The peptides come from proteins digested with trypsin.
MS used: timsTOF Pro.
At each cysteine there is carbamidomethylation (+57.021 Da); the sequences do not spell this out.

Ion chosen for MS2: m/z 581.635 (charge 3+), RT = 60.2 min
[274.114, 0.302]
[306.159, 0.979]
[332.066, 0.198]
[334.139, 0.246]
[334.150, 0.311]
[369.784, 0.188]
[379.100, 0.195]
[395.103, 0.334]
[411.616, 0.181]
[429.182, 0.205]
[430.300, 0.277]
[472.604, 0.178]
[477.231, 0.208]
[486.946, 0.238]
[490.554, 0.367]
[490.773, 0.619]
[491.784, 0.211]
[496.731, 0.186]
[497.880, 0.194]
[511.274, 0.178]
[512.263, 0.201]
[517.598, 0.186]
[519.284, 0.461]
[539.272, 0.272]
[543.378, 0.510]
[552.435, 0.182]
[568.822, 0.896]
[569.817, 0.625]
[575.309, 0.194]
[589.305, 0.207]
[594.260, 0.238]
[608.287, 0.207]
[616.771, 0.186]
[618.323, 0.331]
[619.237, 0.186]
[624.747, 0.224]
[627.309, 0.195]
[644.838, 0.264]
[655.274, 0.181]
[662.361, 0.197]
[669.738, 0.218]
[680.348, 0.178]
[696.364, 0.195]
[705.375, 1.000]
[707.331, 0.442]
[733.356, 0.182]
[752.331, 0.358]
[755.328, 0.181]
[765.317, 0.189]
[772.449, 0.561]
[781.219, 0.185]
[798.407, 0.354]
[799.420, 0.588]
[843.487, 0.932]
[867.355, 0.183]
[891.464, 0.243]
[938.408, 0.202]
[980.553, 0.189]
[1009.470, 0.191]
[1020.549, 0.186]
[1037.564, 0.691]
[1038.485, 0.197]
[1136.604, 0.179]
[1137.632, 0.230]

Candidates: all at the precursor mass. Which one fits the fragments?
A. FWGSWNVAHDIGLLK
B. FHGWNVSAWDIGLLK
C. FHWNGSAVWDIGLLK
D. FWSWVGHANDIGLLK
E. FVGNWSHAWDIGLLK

D.

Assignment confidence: 99%
Explained peaks: 430.30 = y4 | 543.38 = y5 | 772.45 = y7 | 843.49 = y8 | 980.55 = y9 | 490.77 = y9++ | 1037.56 = y10 | 519.28 = y10++ | 568.82 = y11++ | 705.38 = y13++ | 798.41 = y14++ | 334.15 = b2 | 1020.55 = y10-NH3 | 696.36 = y13-H2O++ | 733.36 = b13-H2O++ | 306.16 = a2 | 274.11 = internal WS